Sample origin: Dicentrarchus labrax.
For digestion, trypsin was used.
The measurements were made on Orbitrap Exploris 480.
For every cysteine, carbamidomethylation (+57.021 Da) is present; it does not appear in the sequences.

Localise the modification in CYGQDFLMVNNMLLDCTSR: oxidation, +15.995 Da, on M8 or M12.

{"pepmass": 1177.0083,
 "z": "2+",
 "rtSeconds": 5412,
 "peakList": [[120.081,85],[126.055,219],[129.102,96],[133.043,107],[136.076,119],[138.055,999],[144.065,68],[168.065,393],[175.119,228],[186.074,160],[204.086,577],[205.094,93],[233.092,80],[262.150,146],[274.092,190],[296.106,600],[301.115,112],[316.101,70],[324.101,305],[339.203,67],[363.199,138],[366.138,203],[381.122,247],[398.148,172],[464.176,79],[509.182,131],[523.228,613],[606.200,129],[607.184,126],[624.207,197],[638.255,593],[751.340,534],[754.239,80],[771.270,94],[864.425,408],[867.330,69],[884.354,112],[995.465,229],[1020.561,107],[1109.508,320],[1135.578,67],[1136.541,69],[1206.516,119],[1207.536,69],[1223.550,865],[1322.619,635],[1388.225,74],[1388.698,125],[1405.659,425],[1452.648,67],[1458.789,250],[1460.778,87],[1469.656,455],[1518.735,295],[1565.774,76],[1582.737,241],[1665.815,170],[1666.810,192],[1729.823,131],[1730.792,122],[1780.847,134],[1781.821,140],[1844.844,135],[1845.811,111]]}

ion(s): y9 at 1109.508, y10 at 1223.550 and y11 at 1322.619 | fits: M8 | does not fit: M12. The location is M8: CYGQDFLM[Oxidation]VNNMLLDCTSR.

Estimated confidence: almost certain
Ions assigned:
y10 1223.550
y11 1322.619
y4 523.228
a2 296.106
y5 638.255
y6 751.340
y12 1469.656
y12-CH4SO 1405.659
y7 864.425
y9 1109.508
b2 324.101
y13-CH4SO 1518.735
b3 381.122
y13 1582.737
y8 995.465
y1 175.119
b5 624.207
y14-CH4SO isotope 1666.810
y14-CH4SO 1665.815
y2 262.150
y3 363.199
y15 1844.844
b4 509.182
b5-H2O 606.200
b5-NH3 607.184
y10-NH3 1206.516
Y immonium 136.076
internal GQD 301.115
b7 884.354
a1 133.043
b6 771.270
F immonium 120.081
internal YGQD 464.176
b7-NH3 867.330